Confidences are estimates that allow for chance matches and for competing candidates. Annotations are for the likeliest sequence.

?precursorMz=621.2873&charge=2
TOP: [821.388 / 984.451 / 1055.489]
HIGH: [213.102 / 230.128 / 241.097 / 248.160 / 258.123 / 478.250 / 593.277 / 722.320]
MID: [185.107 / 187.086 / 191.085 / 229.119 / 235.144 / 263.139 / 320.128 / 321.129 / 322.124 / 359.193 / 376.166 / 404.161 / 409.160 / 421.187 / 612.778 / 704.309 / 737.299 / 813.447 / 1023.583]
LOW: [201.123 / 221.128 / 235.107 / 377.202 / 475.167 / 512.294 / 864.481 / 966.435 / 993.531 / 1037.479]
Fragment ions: 248.160 (y2 +TK); 377.202 (y3 +E); 478.250 (y4 +T); 593.277 (y5 +D); 722.320 (y6 +E); 821.388 (y7 +V); 984.451 (y8 +Y); 1055.489 (y9 +A); 258.123 (b2 +WA); 421.187 (b3 +Y); 359.193 (y3-H2O); 704.309 (y6-H2O); 966.435 (y8-H2O); 1037.479 (y9-H2O); 230.128 (a2); 612.778 (precursor-NH3++); 201.123 (internal VE-CO); 229.119 (internal VE); 235.107 (internal AY); 235.144 (internal YV-CO); 263.139 (internal YV); 475.167 (internal EDTE)
Sequence: WAYVEDTETK
Confidence in the match: very strong, 99%
Formula: C56H80N12O20
Intensity explained: 78%
Protein: Protein arginine methyltransferase NDUFAF7 (CTHT_0060880, G0SF57)
Species: Chaetomium thermophilum
Stretches of unproven order: T9-K10

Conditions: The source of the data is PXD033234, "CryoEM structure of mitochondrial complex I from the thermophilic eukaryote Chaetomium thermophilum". Species sampled: Thermochaetoides thermophila. Mitochondrial complex I was purified from the thermophilic fungus Chaetomium thermophilum for a cryo-EM structure study. A single proteomic run checks the protein composition of the purified complex. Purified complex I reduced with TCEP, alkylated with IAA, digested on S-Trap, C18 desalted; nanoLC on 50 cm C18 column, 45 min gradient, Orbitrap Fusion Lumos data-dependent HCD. Recorded for this sample: material: purified mitochondrial complex I. The enzyme used for digestion was trypsin. The measurements used Orbitrap Fusion Lumos as the mass spectrometer and HCD for fragmentation.